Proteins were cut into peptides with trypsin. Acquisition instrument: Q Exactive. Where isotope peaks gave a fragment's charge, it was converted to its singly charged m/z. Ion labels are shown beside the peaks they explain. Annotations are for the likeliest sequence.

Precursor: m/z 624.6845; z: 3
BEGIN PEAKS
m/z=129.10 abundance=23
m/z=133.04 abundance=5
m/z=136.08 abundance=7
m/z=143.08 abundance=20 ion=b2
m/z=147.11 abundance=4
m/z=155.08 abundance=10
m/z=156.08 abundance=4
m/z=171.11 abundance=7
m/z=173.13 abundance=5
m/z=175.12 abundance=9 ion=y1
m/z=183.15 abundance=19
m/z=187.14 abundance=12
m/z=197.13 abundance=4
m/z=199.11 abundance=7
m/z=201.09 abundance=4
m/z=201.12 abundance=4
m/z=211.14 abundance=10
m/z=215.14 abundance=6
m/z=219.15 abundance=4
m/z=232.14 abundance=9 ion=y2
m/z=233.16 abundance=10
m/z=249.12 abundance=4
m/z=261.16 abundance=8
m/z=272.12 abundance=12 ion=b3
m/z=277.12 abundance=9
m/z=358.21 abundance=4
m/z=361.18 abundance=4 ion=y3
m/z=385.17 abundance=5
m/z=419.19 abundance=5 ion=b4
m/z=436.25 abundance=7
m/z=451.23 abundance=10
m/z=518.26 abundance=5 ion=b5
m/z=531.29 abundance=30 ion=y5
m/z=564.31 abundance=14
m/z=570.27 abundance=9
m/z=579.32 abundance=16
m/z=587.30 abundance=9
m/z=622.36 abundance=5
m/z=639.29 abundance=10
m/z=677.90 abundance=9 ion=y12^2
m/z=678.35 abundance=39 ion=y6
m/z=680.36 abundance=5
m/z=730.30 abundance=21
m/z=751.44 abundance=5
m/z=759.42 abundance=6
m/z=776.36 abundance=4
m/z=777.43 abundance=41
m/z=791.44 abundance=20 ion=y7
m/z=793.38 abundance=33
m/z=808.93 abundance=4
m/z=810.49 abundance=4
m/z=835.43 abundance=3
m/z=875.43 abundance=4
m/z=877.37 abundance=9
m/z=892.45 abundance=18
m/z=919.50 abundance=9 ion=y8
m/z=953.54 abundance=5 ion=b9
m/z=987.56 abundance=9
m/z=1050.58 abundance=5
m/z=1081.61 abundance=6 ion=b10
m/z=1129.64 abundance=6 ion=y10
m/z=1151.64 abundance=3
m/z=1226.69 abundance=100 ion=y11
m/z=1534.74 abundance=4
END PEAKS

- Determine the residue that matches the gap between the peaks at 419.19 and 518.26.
  The gap is 99.07, which matches valine (V), residue mass 99.07.

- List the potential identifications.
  {"AAEFVKPPIQIFGIEGR": 0.99}

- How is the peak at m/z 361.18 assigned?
  The peak at m/z 361.18 is the ion y3, which here means the last 3 residues (EGR), charge 1+.

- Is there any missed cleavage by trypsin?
  None.

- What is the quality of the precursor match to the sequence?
  The calculated m/z equals 624.6841; accordingly, the error equals +0.6 ppm.